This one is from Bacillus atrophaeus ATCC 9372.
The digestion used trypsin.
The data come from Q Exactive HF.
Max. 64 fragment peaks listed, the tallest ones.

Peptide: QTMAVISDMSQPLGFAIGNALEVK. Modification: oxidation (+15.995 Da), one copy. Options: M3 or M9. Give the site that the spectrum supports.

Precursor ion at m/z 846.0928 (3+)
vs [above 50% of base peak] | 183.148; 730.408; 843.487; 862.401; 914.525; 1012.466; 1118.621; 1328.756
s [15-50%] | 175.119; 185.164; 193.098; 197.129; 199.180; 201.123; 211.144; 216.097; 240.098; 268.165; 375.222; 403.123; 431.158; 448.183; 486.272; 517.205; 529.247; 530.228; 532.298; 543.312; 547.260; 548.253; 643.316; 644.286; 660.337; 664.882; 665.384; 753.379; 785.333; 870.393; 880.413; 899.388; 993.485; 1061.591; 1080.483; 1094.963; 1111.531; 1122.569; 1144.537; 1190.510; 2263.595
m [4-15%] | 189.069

Modification site M3, peptide QTM[+15.9949]AVISDMSQPLGFAIGNALEVK. A modification at M3 accounts for b5 at 547.260, b6 at 660.337 and b8 at 862.401, whereas one at M9 does not.

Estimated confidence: 0.90
Fragment matches: 375.222 y3 | 730.408 y7 | 843.487 y8 | 914.525 y9 | 1061.591 y10 | 1118.621 y11 | 1328.756 y13 | 664.882 y13^2 | 448.183 b4 | 547.260 b5 | 660.337 b6 | 862.401 b8 | 1080.483 b10 | 431.158 b4-NH3 | 529.247 b5-H2O | 530.228 b5-NH3 | 643.316 b6-NH3 | 1190.510 b11-H2O | 183.148 internal-PL-CO | 201.123 internal-IS | 211.144 internal-PL | 216.097 internal-SQ | 268.165 internal-PLG | 486.272 internal-PLGFA | 665.384 y13^2 13C